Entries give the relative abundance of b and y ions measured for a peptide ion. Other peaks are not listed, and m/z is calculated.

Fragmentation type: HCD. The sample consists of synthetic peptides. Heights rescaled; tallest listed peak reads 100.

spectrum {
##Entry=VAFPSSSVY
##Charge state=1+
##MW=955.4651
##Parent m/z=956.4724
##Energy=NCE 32
- 171.1128 (16) [b2]
- 182.0812 (3) [y1]
- 281.1496 (8) [y2]
- 318.1812 (17) [b3]
- 368.1816 (2) [y3]
- 415.2340 (6) [b4]
- 455.2137 (4) [y4]
- 502.2660 (5) [b5]
- 589.2980 (6) [b6]
- 639.2985 (100) [y6]
- 676.3301 (7) [b7]
- 775.3985 (3) [b8]
- 786.3668 (30) [y7]
}

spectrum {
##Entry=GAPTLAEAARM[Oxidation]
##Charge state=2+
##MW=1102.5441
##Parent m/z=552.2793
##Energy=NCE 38
- 129.0659 (7) [b2]
- 166.0532 (15) [y1]
- 226.1186 (6) [b3]
- 322.1544 (6) [y2]
- 327.1663 (9) [b4]
- 393.1915 (16) [y3]
- 440.2504 (4) [b5]
- 464.2286 (38) [y4]
- 488.2500 (17) [y9(2+)]
- 593.2712 (50) [y5]
- 664.3083 (100) [y6]
- 777.3923 (58) [y7]
- 878.4400 (44) [y8]
- 975.4928 (4) [y9]
}

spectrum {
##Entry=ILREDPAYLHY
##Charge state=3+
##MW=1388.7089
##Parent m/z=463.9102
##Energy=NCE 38
- 182.0812 (6) [y1]
- 227.1754 (5) [b2]
- 314.1767 (11) [b5(2+)]
- 319.1401 (92) [y2]
- 362.7030 (2) [b6(2+)]
- 382.1923 (3) [y6(2+)]
- 383.2765 (6) [b3]
- 432.2242 (18) [y3]
- 512.3191 (8) [b4]
- 595.2875 (9) [y4]
- 627.3461 (100) [b5]
- 638.8196 (3) [y10(2+)]
- 666.3246 (10) [y5]
- 724.3988 (8) [b6]
- 763.3774 (4) [y6]
- 795.4359 (8) [b7]
- 958.4993 (16) [b8]
}

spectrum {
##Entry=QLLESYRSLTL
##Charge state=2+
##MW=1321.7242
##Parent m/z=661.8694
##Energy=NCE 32
- 132.1019 (14) [y1]
- 233.1496 (20) [y2]
- 242.1499 (28) [b2]
- 355.2340 (7) [b3]
- 589.3668 (6) [y5]
- 596.3220 (6) [b10(2+)]
- 752.4301 (16) [y6]
- 839.4622 (58) [y7]
- 968.5048 (70) [y8]
- 1081.5887 (100) [y9]
- 1090.5891 (6) [b9]
- 1194.6729 (10) [y10]
}

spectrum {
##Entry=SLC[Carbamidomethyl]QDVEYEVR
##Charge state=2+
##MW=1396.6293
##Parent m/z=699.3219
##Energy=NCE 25
- 175.1190 (7) [y1]
- 201.1234 (14) [b2]
- 274.1874 (11) [y2]
- 361.1540 (17) [b3]
- 403.2299 (11) [y3]
- 489.2126 (4) [b4]
- 566.2933 (22) [y4]
- 599.2639 (100) [y9(2+)]
- 604.2396 (7) [b5]
- 655.8059 (4) [y10(2+)]
- 695.3359 (39) [y5]
- 703.3079 (3) [b6]
- 794.4043 (23) [y6]
- 832.3505 (2) [b7]
- 909.4312 (48) [y7]
- 995.4139 (2) [b8]
- 1037.4899 (44) [y8]
- 1197.5205 (32) [y9]
}